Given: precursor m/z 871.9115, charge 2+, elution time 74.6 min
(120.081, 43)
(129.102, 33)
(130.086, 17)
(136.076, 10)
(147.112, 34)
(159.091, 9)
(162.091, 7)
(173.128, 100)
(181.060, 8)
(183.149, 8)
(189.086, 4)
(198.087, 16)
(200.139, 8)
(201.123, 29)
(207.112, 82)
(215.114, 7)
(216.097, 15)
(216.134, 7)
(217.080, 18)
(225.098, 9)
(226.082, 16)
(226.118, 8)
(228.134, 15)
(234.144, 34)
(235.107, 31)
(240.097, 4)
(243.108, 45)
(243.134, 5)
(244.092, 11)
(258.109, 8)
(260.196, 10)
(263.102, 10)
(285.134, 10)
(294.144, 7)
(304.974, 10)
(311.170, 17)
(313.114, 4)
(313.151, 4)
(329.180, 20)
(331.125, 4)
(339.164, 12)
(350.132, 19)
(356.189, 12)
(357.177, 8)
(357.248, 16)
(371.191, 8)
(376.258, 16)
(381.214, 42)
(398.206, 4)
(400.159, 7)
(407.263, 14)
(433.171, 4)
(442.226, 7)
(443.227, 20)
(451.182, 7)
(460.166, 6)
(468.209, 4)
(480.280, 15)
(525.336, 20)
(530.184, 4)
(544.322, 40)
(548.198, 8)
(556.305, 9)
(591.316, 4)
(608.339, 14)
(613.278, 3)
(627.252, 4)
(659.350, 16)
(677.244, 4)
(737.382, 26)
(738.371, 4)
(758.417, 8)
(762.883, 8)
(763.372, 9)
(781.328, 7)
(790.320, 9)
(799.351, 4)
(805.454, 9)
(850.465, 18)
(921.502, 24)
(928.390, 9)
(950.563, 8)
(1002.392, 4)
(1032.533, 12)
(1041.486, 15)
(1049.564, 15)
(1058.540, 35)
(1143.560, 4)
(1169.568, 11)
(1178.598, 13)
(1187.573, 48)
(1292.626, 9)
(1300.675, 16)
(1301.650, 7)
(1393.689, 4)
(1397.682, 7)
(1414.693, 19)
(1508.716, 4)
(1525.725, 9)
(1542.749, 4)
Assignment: SFDTNEQALEQVFSK
Conf.: 0.99
Molecular formula: C76H115N19O28 | Intensity explained: 38% | From protein: Cold-inducible RNA-binding protein (Cirbp, P60824) | Species: Mus musculus | Neutral mass: 1741.808 Da | Specificity: one end was not made by the enzyme
Peaks accounted for: 147.112 is y1, 234.144 is y2, 381.214 is y3, 480.280 is y4, 608.339 is y5, 737.382 is y6, 850.465 is y7, 921.502 is y8, 1049.564 is y9, 1178.598 is y10, 1393.689 is y12, 1508.716 is y13, 235.107 is b2, 350.132 is b3, 451.182 is b4, 129.102 is y1-H2O, 130.086 is y1-NH3, 216.134 is y2-H2O, 591.316 is y5-NH3, 1032.533 is y9-NH3, 433.171 is b4-H2O, 548.198 is b5-NH3, 677.244 is b6-NH3, 207.112 is a2, 313.114 is int DTN-H2O, 331.125 is int DTN, 339.164 is int EQV-H2O, 357.177 is int EQV, 371.191 is int LEQ, 442.226 is int EQAL, 460.166 is int DTNE, 120.081 is imm F

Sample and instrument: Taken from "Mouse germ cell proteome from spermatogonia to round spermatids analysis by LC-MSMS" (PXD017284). Taxonomy: Mus musculus. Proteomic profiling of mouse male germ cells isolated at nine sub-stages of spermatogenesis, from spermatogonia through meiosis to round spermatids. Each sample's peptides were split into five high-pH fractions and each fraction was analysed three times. The sample: material: male germ cells; fraction: fraction 4. The sample was digested using trypsin. Fragment spectra were generated by HCD and measured on Q Exactive HF.